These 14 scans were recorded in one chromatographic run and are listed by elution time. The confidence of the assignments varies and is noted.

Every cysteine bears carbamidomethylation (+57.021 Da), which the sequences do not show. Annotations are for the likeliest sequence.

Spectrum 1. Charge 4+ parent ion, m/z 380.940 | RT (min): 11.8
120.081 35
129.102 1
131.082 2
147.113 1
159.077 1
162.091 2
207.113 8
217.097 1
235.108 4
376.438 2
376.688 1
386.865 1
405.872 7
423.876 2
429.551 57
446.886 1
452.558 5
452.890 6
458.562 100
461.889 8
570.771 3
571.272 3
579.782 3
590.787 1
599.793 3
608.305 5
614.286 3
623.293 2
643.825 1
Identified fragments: 458.56 is y13+++, 429.55 is y12+++, 120.08 is immonium F, 207.11 is a2+, 405.87 is y11+++, 608.31 is y11++, 235.11 is b2+, 599.79 is y11-NH3++, 131.08 is y2++, 376.44 is precursor-H2O++++, 129.10 is y1-H2O+, 159.08 is int SA, 386.87 is y10+++, 376.69 is precursor-H2O++++ M+1, 147.11 is y1+, 643.83 is y12++, 217.10 is b2-H2O+
Candidate: FSAGPGCRRPSSNK - highly likely

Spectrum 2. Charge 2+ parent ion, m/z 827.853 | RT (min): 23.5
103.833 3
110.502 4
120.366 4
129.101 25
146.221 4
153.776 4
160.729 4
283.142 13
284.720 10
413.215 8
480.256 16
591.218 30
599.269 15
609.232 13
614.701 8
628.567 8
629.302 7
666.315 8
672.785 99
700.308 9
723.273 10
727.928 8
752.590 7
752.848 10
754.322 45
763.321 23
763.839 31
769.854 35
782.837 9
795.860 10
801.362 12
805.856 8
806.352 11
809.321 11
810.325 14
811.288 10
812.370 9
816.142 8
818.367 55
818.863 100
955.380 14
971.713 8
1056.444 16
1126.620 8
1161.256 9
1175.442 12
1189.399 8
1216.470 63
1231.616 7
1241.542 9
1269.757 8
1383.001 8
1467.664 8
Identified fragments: 818.86 is precursor-H2O++, 672.79 is y11++, 1216.47 is y10+, 754.32 is y12++, 1056.44 is y9+, 480.26 is y4+, 599.27 is b4+, 955.38 is y8+, 283.14 is a2+, 1175.44 is b9+, 809.32 is y7-NH3+, 700.31 is b5+, 666.32 is y6+
Candidate: FYKCTECGEAFSR - almost certain

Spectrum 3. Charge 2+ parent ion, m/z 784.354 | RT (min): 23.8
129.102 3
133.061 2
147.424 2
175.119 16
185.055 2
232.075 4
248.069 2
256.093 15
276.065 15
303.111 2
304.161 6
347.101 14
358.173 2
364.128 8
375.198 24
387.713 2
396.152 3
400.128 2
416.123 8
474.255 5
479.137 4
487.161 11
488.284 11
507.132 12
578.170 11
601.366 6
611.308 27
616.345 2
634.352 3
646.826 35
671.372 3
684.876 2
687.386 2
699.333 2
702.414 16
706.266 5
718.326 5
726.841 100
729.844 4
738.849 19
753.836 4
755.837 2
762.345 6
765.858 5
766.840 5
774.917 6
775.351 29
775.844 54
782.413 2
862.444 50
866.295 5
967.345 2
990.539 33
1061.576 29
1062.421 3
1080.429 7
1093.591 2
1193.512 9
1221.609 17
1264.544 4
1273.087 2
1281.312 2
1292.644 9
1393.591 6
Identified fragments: 726.84 is y12++, 775.84 is precursor-NH3++, 862.44 is y7+, 646.83 is y11++, 990.54 is y8+, 775.35 is precursor-H2O++, 1061.58 is y9+, 611.31 is y10++, 375.20 is y3+, 1221.61 is y10+, 175.12 is y1+, 702.41 is y6+, 276.07 is b2+, 347.10 is b3+, 507.13 is b4+, 488.28 is y4+, 578.17 is b5+, 1193.51 is b10+, 1292.64 is y11+, 1080.43 is b9+, 304.16 is y2+, 601.37 is y5+, 1393.59 is b12+, 718.33 is y12-NH3++, 866.30 is b7+, 706.27 is b6+, 232.08 is int CA, 1264.54 is b11+, 479.14 is a4+, 1062.42 is b9-H2O+, 303.11 is int ACA, 967.35 is b8+, 358.17 is y3-NH3+, 248.07 is a2+
Candidate: DCACAKCTLIAER - almost certain

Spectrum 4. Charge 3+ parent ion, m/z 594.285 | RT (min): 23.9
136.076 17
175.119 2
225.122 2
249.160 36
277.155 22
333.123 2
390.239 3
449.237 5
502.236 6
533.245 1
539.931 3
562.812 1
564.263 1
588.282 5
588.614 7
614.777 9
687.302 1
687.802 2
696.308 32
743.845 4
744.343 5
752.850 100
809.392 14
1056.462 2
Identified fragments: 752.85 is y11++, 249.16 is a2+, 696.31 is y10++, 277.16 is b2+, 136.08 is immonium Y, 809.39 is y12++, 614.78 is y9++, 588.61 is precursor-NH3+++, 502.24 is y11+++, 449.24 is y3+, 744.34 is y11-NH3++, 588.28 is precursor-H2O+++, 743.85 is y11-H2O++, 390.24 is b3+, 539.93 is y12+++, 175.12 is y1+, 225.12 is y3++, 687.80 is y10-NH3++, 687.30 is y10-H2O++, 564.26 is y4+, 533.25 is y8++
Candidate: YLLYYRSEEDHHR - almost certain

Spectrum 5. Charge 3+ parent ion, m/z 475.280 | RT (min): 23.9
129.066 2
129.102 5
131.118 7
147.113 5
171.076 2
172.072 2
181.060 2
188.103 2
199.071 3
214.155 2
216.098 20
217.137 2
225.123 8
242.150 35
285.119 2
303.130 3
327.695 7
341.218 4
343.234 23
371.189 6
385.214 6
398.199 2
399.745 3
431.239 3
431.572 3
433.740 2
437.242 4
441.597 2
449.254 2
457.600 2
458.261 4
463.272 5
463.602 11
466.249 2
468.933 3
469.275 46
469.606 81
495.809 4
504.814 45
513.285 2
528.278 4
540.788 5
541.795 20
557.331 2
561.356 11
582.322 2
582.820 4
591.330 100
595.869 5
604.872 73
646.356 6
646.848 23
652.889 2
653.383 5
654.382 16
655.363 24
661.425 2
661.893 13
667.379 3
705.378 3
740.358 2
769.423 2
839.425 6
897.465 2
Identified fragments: 469.61 is precursor-NH3+++, 604.87 is y11++, 469.28 is precursor-H2O+++, 504.81 is y9++, 216.10 is b2+, 661.89 is y12++, 561.36 is y10++, 653.38 is y12-NH3++, 147.11 is y1+, 595.87 is y11-H2O++, 129.10 is y1-H2O+, 582.82 is b11++, 495.81 is y9-H2O++, 303.13 is b3+, 199.07 is b2-NH3+, 399.75 is y7++, 188.10 is a2+, 661.43 is y6+, 285.12 is b3-H2O+, 652.89 is y12-H2O++, 466.25 is b9-H2O++, 441.60 is y12+++
Candidate: TNSLPLHSVKSIK - almost certain
Further peaks fit a co-eluting peptide: IQVGKNEPVDPVK (3+), giving 242.15 is b2+, 341.22 is b3+, 343.23 is y3+, 458.26 is y4+, 557.33 is y5+, 654.38 is y6+, 769.42 is b7+, 897.47 is y8+

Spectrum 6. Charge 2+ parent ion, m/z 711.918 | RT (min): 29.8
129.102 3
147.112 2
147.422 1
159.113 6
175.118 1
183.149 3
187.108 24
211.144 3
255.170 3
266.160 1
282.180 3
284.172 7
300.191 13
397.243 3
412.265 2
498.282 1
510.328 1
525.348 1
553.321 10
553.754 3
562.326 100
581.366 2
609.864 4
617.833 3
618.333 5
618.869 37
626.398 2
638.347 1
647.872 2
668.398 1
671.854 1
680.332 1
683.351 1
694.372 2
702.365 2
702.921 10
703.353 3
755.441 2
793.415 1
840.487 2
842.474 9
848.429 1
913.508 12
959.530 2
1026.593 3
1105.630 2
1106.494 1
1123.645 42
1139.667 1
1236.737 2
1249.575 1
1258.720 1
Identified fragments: 562.33 is y10++, 1123.65 is y10+, 618.87 is y11++, 187.11 is b2+, 300.19 is b3+, 913.51 is y8+, 553.32 is y10-H2O++, 842.47 is y7+, 284.17 is y2+, 159.11 is a2+, 609.86 is y11-H2O++, 397.24 is b4+, 1026.59 is y9+, 129.10 is y1-H2O+, 282.18 is b3-H2O+, 183.15 is int LP-CO, 211.14 is int LP, 1236.74 is y11+, 147.11 is y1+, 626.40 is y5+, 412.27 is y3+, 581.37 is b6+, 1105.63 is y10-H2O+, 755.44 is y6+, 266.16 is y2-H2O+, 1139.67 is b11+, 510.33 is b5+, 668.40 is b7+, 1258.72 is b12-H2O+, 525.35 is y4+
Candidate: SVLPIASETLKHK - almost certain

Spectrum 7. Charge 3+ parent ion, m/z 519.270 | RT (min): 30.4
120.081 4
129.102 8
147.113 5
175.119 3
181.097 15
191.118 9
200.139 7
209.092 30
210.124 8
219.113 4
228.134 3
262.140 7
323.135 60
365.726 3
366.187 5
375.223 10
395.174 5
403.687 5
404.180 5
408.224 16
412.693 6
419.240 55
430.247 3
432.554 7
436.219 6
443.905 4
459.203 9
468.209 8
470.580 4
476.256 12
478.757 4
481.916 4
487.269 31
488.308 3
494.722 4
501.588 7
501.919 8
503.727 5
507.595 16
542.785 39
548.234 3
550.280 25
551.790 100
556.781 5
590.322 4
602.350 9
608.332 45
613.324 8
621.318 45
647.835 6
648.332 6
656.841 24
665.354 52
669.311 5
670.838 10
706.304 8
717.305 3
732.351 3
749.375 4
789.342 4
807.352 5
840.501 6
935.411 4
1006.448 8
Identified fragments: 551.79 is y9++, 323.14 is b3-H2O+, 665.35 is y11++, 608.33 is y10++, 542.79 is y9-H2O++, 487.27 is y8++, 209.09 is b2-H2O+, 656.84 is y11-NH3++, 476.26 is y12+++, 375.22 is y3+, 602.35 is y5+, 129.10 is y1-H2O+, 262.14 is y2+, 200.14 is int NL-CO, 436.22 is b4-H2O+, 648.33 is b11++ M+1, 647.84 is b11++, 147.11 is y1+, 443.91 is y11+++, 478.76 is y8-NH3++, 430.25 is y7++, 365.73 is y6++, 488.31 is y4+, 228.13 is int NL
Candidate: EPNLENEKNLLDK - almost certain

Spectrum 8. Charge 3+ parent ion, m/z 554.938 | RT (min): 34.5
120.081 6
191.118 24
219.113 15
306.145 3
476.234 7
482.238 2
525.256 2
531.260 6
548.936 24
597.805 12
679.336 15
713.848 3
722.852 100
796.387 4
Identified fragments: 722.85 is y11++, 191.12 is a2+, 548.94 is precursor-H2O+++, 219.11 is b2+, 679.34 is y10++, 597.81 is y9++, 120.08 is immonium F, 531.26 is y12+++, 796.39 is y12++, 306.15 is b3+, 713.85 is y11-H2O++, 482.24 is y11+++
Candidate: AFSYSSYFRIHER - highly likely

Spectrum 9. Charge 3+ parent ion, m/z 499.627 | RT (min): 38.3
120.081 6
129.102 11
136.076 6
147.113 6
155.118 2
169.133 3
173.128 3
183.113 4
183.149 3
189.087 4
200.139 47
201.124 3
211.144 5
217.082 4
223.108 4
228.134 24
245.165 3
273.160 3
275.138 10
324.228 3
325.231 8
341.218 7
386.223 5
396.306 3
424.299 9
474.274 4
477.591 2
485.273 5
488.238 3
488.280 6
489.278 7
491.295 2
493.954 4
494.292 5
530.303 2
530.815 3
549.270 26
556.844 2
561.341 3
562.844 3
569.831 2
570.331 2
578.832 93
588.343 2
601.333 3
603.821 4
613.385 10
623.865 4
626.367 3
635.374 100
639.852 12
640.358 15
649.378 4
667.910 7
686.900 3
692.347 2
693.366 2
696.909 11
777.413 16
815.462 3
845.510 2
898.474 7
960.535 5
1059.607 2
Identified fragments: 635.37 is y12++, 578.83 is y11++, 200.14 is a2+, 228.13 is b2+, 129.10 is y1-H2O+, 341.22 is b3+, 147.11 is y1+, 960.54 is y9+, 211.14 is int LP, 494.29 is precursor-NH3+++ M+1, 386.22 is y11+++, 493.95 is precursor-NH3+++, 324.23 is int ILP, 626.37 is y12-H2O++, 183.15 is int LP-CO, 1059.61 is y10+, 845.51 is y8+, 570.33 is y11-H2O++ M+1, 569.83 is y11-H2O++, 530.30 is y10++
Candidate: NILPVDSAVKEAIK - highly likely

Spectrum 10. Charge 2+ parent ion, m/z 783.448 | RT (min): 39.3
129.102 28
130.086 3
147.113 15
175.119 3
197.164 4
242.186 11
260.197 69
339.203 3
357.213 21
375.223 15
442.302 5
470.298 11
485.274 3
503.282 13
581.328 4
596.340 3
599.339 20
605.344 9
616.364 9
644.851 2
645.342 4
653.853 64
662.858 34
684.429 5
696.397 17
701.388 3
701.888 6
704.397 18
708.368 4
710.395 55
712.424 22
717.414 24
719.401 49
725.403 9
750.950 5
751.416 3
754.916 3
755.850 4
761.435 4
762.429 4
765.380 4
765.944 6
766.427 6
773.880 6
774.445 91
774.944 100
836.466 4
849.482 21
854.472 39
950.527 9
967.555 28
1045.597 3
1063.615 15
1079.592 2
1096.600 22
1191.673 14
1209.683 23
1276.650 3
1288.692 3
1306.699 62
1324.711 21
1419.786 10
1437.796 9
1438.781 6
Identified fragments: 774.94 is precursor-H2O++ M+1, 774.45 is precursor-H2O++, 260.20 is y2+, 653.85 is b11++, 1306.70 is b11+, 710.40 is b12++, 719.40 is y12++, 854.47 is y7+, 662.86 is y11++, 129.10 is y1-H2O+, 967.56 is y8+, 717.41 is y6+, 1209.68 is y10+, 712.42 is b6+, 1096.60 is y9+, 357.21 is b3+, 849.48 is b7+, 1324.71 is y11+, 599.34 is b5+, 375.22 is y3+, 1063.62 is b9+, 147.11 is y1+, 1191.67 is b10+, 503.28 is y4+, 242.19 is b2+, 470.30 is b4+, 1419.79 is b12+, 950.53 is b8+, 616.36 is y5+, 605.34 is y10++, 1437.80 is y12+, 701.89 is b12-NH3++, 442.30 is a4+, 684.43 is a6+, 645.34 is b11-NH3++, 836.47 is y7-H2O+, 581.33 is b5-H2O+, 596.34 is b10++, 339.20 is b3-H2O+, 701.39 is b12-H2O++, 130.09 is y1-NH3+, 1288.69 is b11-H2O+, 485.27 is y4-H2O+, 1045.60 is b9-H2O+, 644.85 is b11-H2O++
Candidate: KLDLELHTLQDLK - almost certain

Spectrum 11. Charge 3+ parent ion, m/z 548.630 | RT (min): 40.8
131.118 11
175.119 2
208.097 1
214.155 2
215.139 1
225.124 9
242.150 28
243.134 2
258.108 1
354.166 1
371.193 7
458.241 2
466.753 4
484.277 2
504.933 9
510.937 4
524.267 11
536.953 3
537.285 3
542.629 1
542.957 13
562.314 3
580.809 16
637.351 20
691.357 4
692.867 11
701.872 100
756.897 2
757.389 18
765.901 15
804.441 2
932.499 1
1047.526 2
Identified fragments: 701.87 is y11++, 242.15 is b2+, 637.35 is y10++, 757.39 is y12-NH3++, 580.81 is y9++, 765.90 is y12++, 542.96 is precursor-NH3+++, 692.87 is y11-H2O++, 524.27 is y8++, 225.12 is b2-NH3+, 371.19 is b3+, 466.75 is y7++, 510.94 is y12+++, 691.36 is y5+, 562.31 is y4+, 243.13 is int EL, 1047.53 is y8+, 484.28 is b4+, 214.16 is a2+, 756.90 is y12-H2O++, 804.44 is y6+, 175.12 is y1+, 458.24 is y7-NH3++, 542.63 is precursor-H2O+++, 932.50 is y7+, 354.17 is b3-NH3+, 215.14 is int EL-CO, 258.11 is int QE
Candidate: LQELIDQLECKVR - almost certain

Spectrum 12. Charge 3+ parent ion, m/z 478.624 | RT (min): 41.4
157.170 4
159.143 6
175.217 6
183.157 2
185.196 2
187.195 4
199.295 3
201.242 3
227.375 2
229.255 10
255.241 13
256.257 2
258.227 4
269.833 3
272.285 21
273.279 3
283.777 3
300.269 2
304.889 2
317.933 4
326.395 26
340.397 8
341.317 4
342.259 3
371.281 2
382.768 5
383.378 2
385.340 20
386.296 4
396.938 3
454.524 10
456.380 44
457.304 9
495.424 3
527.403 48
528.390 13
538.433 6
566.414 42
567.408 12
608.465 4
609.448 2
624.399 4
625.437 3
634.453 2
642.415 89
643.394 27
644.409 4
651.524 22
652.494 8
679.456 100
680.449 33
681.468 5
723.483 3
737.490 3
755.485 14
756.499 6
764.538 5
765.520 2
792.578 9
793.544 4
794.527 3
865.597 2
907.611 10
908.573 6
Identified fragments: no assignments
Candidate: ALRGPALLDAAIPR - about even

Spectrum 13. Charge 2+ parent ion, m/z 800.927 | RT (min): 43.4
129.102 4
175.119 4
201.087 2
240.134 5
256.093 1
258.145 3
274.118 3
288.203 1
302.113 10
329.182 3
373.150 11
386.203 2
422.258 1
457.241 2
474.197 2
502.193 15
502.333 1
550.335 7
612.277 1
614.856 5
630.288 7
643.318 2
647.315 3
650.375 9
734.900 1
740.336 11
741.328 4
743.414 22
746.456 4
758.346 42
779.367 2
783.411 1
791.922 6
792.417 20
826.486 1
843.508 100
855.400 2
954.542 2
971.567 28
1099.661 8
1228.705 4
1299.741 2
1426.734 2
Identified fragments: 843.51 is y7+, 758.35 is b6+, 971.57 is y8+, 743.41 is y12++, 792.42 is precursor-NH3++, 502.19 is b4+, 740.34 is b6-H2O+, 373.15 is b3+, 302.11 is b2+, 650.38 is y11++, 1099.66 is y9+, 630.29 is b5+, 550.34 is y9++, 791.92 is precursor-H2O++, 240.13 is int EK-H2O, 614.86 is y10++, 746.46 is y6+, 1228.71 is y10+, 175.12 is y1+, 274.12 is a2+, 258.15 is int EK, 329.18 is int AEK, 457.24 is int AEKQ, 1299.74 is y11+, 954.54 is y8-NH3+, 474.20 is a4+, 855.40 is b7+, 1426.73 is b12+, 201.09 is int AE, 386.20 is int EKQ, 502.33 is y4+, 734.90 is y12-NH3++, 422.26 is y7++, 612.28 is b5-H2O+, 826.49 is y7-NH3+, 288.20 is y2+
Candidate: DWAEKQPPFTLIR - almost certain

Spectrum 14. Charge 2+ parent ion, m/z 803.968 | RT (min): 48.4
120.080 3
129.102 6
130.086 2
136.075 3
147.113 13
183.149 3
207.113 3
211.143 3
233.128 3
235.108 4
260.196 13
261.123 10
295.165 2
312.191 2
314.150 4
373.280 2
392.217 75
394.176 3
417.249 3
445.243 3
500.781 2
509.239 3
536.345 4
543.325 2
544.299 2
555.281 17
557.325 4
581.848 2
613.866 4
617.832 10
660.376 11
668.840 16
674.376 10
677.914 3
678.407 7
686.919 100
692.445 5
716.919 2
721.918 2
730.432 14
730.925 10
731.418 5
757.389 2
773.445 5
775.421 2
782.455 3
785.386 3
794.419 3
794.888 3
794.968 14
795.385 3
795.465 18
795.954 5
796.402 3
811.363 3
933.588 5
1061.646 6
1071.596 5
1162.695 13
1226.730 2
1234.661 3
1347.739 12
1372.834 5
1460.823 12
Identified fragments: 686.92 is y11++, 795.47 is precursor-H2O++ M+1, 730.43 is y12++, 794.97 is precursor-H2O++, 1162.70 is y9+, 260.20 is y2+, 147.11 is y1+, 1460.82 is b12+, 1347.74 is b11+, 674.38 is b11++, 617.83 is b10++, 678.41 is y11-NH3++, 129.10 is y1-H2O+, 1061.65 is y8+, 692.45 is y5+, 1372.83 is y11+, 1071.60 is b9+, 933.59 is y7+, 314.15 is b3-H2O+, 536.35 is y4+, 235.11 is b2+, 136.08 is immonium Y, 1234.66 is b10+, 183.15 is int PI-CO, 417.25 is a4+, 207.11 is a2+, 785.39 is b7-NH3+, 445.24 is b4+, 211.14 is int PI, 120.08 is immonium F, 677.91 is y11-H2O++, 130.09 is y1-NH3+, 373.28 is y3+, 581.85 is y9++, 312.19 is int PIT
Candidate: FSPITQQLRYLLK - almost certain

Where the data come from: Conditions of this sample: run type: standard. Fragmentation method: HCD. No biological sample was used; the peptides were synthesised.